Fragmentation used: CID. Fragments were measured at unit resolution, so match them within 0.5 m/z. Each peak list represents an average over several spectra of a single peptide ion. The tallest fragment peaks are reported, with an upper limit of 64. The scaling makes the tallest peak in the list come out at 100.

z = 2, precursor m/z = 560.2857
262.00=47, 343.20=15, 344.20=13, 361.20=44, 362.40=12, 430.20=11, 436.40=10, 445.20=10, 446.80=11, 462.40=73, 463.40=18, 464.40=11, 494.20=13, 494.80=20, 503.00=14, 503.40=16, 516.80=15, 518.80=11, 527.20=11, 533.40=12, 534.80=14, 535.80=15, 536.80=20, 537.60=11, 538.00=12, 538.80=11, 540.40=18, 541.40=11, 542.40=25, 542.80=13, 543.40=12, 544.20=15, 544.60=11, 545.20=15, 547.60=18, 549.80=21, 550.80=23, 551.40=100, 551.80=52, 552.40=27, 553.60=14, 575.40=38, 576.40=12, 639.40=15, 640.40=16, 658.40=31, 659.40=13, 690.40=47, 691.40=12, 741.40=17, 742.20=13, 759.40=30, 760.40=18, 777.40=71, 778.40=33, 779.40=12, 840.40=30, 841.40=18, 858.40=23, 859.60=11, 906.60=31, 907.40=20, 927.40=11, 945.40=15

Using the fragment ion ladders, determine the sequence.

Converting the precursor at m/z 560.2857 (2+) to neutral mass gives 1118.557 Da.

The y series goes from the C-terminus, and its starting value is water plus a proton (19.018):
y2 262.00: +242.98 = a gap that fits D + K/Q, or E + N, or G + W, or R + S (order open)
y3 361.20: +99.20 = V
y4 462.40: +101.20 = T
y5 575.40: +113.00 = L/I
y6 690.40: +115.00 = D
y7 777.40: +87.00 = S
y8 906.60: +129.20 = E
Step from the final y ion to the whole peptide (MH+): 212.96 = a gap that fits G + R, or N + V (order open)

From a start of one proton (1.007), the b ions read from the N-terminal end:
b(n) 343.20: +342.19 = a gap that fits R + W (order open)
b(n) 430.20: +87.00 = S
b(n) 658.40: +228.20 = a gap that fits D + L/I, or E + V, or M + P, or N + N (order open)
b(n) 759.40: +101.00 = T
b(n) 858.40: +99.00 = V
b(n) 945.40: +87.00 = S
Subtract the last b ion from the whole peptide (MH+, less water): 156.15 = R

These singly charged ions give only part of the sequence: <gap 212.96>ESDLTVSR. L = Leu or Ile.

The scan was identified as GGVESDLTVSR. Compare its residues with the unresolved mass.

212.96 Da is GGV, whose residues add up to 213.111.
The peptide's calculated mass is 1118.557 Da.

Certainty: 99%
Assigned peaks:
262.00 → y2
361.20 → y3
462.40 → y4
575.40 → y5
690.40 → y6
777.40 → y7
906.60 → y8
503.40 → y9++
343.20 → b4
430.20 → b5
658.40 → b7
759.40 → b8
858.40 → b9
945.40 → b10
527.20 → b6-H2O
640.40 → b7-H2O
741.40 → b8-H2O
840.40 → b9-H2O
927.40 → b10-H2O
551.40 → precursor-H2O++
362.40 → y3 iso1
463.40 → y4 iso1
576.40 → y5 iso1
659.40 → b7 iso1
691.40 → y6 iso1
760.40 → b8 iso1
778.40 → y7 iso1
841.40 → b9-H2O iso1
859.60 → b9 iso1
907.40 → y8 iso1